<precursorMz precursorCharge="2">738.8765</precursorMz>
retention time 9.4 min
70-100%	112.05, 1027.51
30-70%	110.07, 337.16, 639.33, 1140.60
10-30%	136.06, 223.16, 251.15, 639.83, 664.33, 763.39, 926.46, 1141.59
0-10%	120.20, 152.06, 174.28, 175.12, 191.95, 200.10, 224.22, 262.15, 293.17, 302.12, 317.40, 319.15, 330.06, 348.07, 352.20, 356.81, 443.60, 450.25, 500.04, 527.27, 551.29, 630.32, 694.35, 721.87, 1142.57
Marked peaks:
- immonium H, 110.07
- y(1)+, 175.12
- b(2)+, 200.10
- internal HI-CO, 223.16
- internal HI, 251.15
- y(2)+, 262.15
- b(3)-H2O+, 319.15
- b(3)+, 337.16
- b(4)+, 450.25
- y(4)+, 527.27
- b(5)+, 551.29
- y(10)-H2O++, 630.32
- y(10)++, 639.33
- y(5)+, 664.33
- y(11)-H2O++, 694.35
- y(6)+, 763.39
- y(7)+, 926.46
- y(8)+, 1027.51
- y(9)+, 1140.60
Best hit: AQHITYVHQHSR
Confidence in the match: very high, 99%
Elemental formula: C64H97N23O18 | Calculated mass: 1475.7382 Da | Matched intensity: 63% | Protein match: DNA replication licensing factor MCM7 (MCM7, P33993) | Organism: Homo sapiens | Measured neutral mass: 1475.738 Da

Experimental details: The biological material was derived from Homo sapiens. Recorded for this sample: run type: fraction series; strain: MHCC97H; material: cells; health: hepatocellular carcinoma; method: Q Exactive, data-dependent LC-MS/MS; fraction: fraction 2. Which fragmentation method? HCD.